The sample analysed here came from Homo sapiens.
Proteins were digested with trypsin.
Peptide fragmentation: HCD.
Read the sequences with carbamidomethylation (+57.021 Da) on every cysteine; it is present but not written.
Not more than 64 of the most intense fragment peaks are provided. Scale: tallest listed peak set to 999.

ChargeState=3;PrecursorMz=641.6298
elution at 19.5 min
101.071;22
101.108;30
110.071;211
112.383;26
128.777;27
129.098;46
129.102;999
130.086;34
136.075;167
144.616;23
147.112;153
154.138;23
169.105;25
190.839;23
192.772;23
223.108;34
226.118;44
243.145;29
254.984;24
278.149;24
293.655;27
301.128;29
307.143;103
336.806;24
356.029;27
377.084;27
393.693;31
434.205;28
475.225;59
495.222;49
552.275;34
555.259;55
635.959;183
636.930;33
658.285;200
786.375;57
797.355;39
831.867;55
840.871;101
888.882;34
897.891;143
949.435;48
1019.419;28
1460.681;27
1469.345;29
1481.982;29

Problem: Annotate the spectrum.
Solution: y1 147.112; y2 307.143; y4 495.222; y5 658.285; y6 786.375; y6^2+ 393.693; y7 949.435; y7^2+ 475.225; y12^2+ 797.355; y13^2+ 840.871; y14^2+ 897.891; b2 243.145; b14^2+ 888.882; y1-18 129.102; y1-17 130.086; y13-18^2+ 831.867; b2-17 226.118; a1 101.108; precursor-17^3+ 635.959; immonium Y 136.075

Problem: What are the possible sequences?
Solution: KNSKEEEEYKYTSCK, 99%

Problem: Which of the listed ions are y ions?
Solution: y1, y2, y4, y5, y6, y7, y12, y13 and y14.

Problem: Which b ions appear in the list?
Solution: b2 and b14.

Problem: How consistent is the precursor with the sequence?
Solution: The m/z calculates to 641.6315, so the error is -2.7 ppm.

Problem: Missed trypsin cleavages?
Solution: No cut occurred after K1, K4 and K10, so the count is 3.